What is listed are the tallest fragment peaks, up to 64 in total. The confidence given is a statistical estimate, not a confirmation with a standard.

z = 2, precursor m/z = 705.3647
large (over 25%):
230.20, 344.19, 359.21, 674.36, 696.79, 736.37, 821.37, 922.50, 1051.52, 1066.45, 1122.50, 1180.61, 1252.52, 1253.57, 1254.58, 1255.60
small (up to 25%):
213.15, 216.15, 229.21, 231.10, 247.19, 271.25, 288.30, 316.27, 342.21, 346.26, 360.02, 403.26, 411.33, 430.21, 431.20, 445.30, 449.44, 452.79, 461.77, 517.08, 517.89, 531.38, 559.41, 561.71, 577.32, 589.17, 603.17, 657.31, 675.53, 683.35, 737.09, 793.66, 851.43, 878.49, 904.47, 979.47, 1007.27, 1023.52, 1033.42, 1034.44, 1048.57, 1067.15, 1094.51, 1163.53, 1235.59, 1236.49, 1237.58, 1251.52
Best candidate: (tmt)-NSQDFTEALR, almost certain
Calculated mass: 1408.7149 Da | Precursor error: -0.1 ppm | Explained intensity: 58% | Cleavages seen: 9 of 9 | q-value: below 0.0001 | From protein: NPC1-like intracellular cholesterol transporter 1 (Npc1l1, Q6T3U4) | Organism: Mus musculus | Precursor neutral mass: 1408.715 Da | Order not fixed by the main ion series: none
Peak labels: [(271.25, "y2-NH3"), (288.30, "y2"), (316.27, "a1"), (342.21, "y3-NH3"), (344.19, "b1"), (359.21, "y3"), (360.02, "y3 isotope"), (403.26, "a2"), (431.20, "b2"), (531.38, "a3"), (559.41, "b3"), (589.17, "y5"), (657.31, "b4-NH3"), (674.36, "b4"), (675.53, "b4 isotope"), (696.79, "precursor-H2O++"), (736.37, "y6"), (821.37, "b5"), (851.43, "y7"), (904.47, "b6-H2O"), (922.50, "b6"), (979.47, "y8"), (1023.52, "a7"), (1033.42, "b7-H2O"), (1048.57, "y9-H2O"), (1051.52, "b7"), (1066.45, "y9"), (1094.51, "a8"), (1122.50, "b8"), (1235.59, "b9"), (1236.49, "b9 isotope")]

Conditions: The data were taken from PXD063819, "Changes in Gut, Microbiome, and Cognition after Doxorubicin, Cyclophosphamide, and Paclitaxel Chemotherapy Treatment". The sample derives from Mus musculus. Mice were treated with chemotherapy (doxorubicin, cyclophosphamide and paclitaxel) to relate intestinal inflammation, gut microbiome changes and cognitive changes. Proteins were quantified in one TMT multiplex combining treated and control samples, split into basic-pH super-fractions. Protein digestion was performed with trypsin. Mass spectrometer: Orbitrap Eclipse. Fragment masses are of low resolution, good to about 0.5 m/z.